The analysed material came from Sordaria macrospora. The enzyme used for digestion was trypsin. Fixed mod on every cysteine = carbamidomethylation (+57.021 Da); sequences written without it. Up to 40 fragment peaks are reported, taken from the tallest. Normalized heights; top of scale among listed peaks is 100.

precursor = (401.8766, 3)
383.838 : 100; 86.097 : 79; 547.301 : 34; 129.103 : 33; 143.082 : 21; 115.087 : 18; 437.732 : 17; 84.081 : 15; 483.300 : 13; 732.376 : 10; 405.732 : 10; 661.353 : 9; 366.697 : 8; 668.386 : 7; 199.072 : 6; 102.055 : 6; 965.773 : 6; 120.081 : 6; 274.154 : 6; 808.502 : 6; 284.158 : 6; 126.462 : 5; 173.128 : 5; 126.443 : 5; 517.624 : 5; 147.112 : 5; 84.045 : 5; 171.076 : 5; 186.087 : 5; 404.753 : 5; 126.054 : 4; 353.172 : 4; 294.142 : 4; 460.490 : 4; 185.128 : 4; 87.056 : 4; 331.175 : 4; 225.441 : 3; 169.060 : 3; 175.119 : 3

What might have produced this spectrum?
1. ESIAAANPM[+15.9949]KR	0.99

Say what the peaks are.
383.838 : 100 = unknown; 86.097 : 79 = immonium L/I; 547.301 : 34 = y4; 129.103 : 33 = unknown; 143.082 : 21 = unknown; 115.087 : 18 = unknown; 437.732 : 17 = y8(2+); 84.081 : 15 = immonium K-NH3; 483.300 : 13 = y4-CH4SO; 732.376 : 10 = y6; 405.732 : 10 = y8-CH4SO(2+); 661.353 : 9 = y5; 366.697 : 8 = y6(2+); 668.386 : 7 = y6-CH4SO; 199.072 : 6 = b2-H2O; 102.055 : 6 = a1; 965.773 : 6 = unknown; 120.081 : 6 = unknown; 274.154 : 6 = y4(2+); 808.502 : 6 = unknown; 284.158 : 6 = unknown; 126.462 : 5 = unknown; 173.128 : 5 = unknown; 126.443 : 5 = unknown; 517.624 : 5 = unknown; 147.112 : 5 = unknown; 84.045 : 5 = immonium E-H2O; 171.076 : 5 = unknown; 186.087 : 5 = unknown; 404.753 : 5 = unknown; 126.054 : 4 = unknown; 353.172 : 4 = unknown; 294.142 : 4 = unknown; 460.490 : 4 = unknown; 185.128 : 4 = unknown; 87.056 : 4 = immonium N; 331.175 : 4 = y5(2+); 225.441 : 3 = unknown; 169.060 : 3 = unknown; 175.119 : 3 = y1

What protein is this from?
NADPH-dependent beta-ketoacyl reductase (RhlG) (SMACR_02554, A0A8S8ZGK9), residues 229 to 239.

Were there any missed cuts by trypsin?
1 left uncut: after K10.

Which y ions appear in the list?
y1, y4, y5, y6 and y8.

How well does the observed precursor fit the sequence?
The error is +0.2 ppm, given a calculated m/z of 401.8765.